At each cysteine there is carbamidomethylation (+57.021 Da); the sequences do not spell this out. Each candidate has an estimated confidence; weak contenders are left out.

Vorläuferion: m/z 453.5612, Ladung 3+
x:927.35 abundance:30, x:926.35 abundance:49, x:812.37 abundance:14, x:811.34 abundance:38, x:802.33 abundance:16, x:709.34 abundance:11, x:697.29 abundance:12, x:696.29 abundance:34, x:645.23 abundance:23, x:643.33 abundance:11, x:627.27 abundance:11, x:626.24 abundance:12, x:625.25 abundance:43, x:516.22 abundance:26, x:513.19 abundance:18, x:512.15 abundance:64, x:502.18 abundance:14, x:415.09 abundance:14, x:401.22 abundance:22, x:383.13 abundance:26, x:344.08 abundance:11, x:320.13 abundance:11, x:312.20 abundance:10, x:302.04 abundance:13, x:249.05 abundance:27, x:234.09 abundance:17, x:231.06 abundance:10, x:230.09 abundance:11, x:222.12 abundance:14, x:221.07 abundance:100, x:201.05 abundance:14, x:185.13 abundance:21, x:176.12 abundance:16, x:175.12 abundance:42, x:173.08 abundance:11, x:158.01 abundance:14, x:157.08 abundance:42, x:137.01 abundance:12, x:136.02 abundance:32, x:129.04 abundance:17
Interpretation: TFALDDAIEAHR
P(correct): 99%
Mods: none; Elemental formula: C59H91N17O20; Calculated monoisotopic mass: 1357.6626 Da; Precursor mass error: -0.6 ppm; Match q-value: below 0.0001; Measured neutral mass: 1357.662 Da; Residues whose order the peaks leave open: T1-F2
Assignments: 157.08 [y1-H2O+] | 175.12 [y1+] | 221.07 [a2+] | 249.05 [b2+] | 302.04 [b3-H2O+] | 312.20 [y2+] | 320.13 [b3+] | 383.13 [y3+] | 415.09 [b8-H2O++ or b4-H2O+] | 512.15 [y4+] | 513.19 [y4+ isotope] | 625.25 [y5+] | 626.24 [y5+ isotope] | 645.23 [b6-H2O+] | 696.29 [y6+] | 697.29 [y6+ isotope] | 811.34 [y7+] | 812.37 [y7+ isotope] | 926.35 [y8+] | 927.35 [y8+ isotope]

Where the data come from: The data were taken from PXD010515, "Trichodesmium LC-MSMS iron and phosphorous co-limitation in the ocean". Sample: Trichodesmium erythraeum IMS101. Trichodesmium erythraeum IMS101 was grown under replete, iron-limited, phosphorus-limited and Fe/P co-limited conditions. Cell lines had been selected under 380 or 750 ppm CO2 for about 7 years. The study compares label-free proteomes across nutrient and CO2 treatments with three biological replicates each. Recorded for this sample: strain: IMS101. Peptides were generated by digestion with trypsin. What were the spectra measured on? Orbitrap Fusion. Fragments were measured at unit resolution, so match them within 0.5 m/z.